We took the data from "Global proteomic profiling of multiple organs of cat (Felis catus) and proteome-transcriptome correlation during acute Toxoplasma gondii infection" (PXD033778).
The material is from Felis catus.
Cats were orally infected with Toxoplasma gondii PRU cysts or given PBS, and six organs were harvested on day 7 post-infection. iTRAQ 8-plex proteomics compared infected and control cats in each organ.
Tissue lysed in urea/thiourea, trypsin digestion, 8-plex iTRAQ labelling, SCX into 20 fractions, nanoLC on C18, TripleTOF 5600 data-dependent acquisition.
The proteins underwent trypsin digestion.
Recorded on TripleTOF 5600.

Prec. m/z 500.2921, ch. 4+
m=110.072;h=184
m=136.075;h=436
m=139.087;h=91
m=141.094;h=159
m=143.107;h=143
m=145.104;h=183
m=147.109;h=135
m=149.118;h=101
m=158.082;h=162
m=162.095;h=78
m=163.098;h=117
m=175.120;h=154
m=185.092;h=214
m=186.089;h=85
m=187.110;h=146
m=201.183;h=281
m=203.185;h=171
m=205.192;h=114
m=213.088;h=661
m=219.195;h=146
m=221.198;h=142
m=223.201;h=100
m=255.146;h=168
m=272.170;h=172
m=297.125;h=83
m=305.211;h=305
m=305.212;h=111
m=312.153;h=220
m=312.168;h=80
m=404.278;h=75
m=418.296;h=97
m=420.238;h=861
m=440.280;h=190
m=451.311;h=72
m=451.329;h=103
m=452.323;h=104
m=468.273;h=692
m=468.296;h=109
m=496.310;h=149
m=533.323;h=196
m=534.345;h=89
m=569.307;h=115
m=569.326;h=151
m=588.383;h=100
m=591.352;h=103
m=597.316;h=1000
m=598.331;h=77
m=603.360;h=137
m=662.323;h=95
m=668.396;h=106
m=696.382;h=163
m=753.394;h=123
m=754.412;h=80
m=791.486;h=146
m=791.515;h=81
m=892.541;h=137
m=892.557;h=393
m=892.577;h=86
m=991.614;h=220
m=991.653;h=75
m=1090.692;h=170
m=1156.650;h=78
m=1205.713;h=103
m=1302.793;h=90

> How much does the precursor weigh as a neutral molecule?
1997.139 Da; that is (m/z − 1.00728) times 4.

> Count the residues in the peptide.
12 amino acid residues.

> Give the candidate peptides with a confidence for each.
(+304.21)-YEVPDVVTSK(+304.21)PR (confidence 99%)

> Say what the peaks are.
{"b2": 597.316, "b1": 468.273, "imm Y": 136.075, "y5": 892.557, "cleaved tag": 305.211, "int VPD": 312.153, "y6": 991.614, "a1": 440.280, "y2": 272.170, "y7": 1090.692, "y2-NH3": 255.146, "b3": 696.382, "y1": 175.120, "a2": 569.326, "y6++": 496.310, "y8++": 603.360, "a3": 668.396, "y8": 1205.713, "y9": 1302.793, "y4": 791.515}

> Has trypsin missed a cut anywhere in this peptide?
No missed sites.

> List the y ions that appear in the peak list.
y1, y2, y4, y5, y6, y7, y8 and y9.

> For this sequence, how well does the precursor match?
The m/z calculates to 500.2925, so the error is -0.7 ppm.

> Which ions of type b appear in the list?
b1, b2 and b3.